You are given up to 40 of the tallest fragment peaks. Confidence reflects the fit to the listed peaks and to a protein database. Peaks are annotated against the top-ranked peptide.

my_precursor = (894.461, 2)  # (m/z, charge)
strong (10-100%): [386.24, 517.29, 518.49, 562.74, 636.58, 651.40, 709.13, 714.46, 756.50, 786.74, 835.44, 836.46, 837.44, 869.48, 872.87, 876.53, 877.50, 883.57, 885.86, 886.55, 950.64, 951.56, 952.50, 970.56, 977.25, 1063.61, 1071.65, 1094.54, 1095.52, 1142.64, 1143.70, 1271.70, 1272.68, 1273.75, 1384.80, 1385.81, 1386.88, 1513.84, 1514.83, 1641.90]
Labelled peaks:
517.29: y4
709.13: y12(2+)
756.50: b6
869.48: b7
970.56: b8
1071.65: b9
1142.64: b10
1271.70: b11
636.58: b11(2+)
1384.80: b12
1513.84: b13
1641.90: b14
386.24: y3-H2O
885.86: prec-H2O(2+)
1143.70: b10 isotope
1272.68: b11 isotope
1385.81: b12 isotope
1514.83: b13 isotope
Candidate: (cam)-ANEIRDLTTAEIEQK
Confidence in the match: low
Not ruled out: ANE(cam)IRDLTTAEIEQK, very low; ANEIRD(cam)LTTAEIEQK, very low
Observed mass: 1786.907 Da

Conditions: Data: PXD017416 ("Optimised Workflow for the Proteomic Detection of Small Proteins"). Sample from Bacillus subtilis subsp. subtilis str. 168. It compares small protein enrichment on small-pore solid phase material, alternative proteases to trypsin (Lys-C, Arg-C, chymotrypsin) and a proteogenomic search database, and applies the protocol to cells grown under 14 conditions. Sample details: strain: 168 trp+; material: cells (intracellular proteins); extract: Lys-C digest; method: LTQ Orbitrap Elite, CID. The peptides come from proteins digested with trypsin. Fragmentation technique: CID. MS2 resolution: low (0.5 m/z tolerance).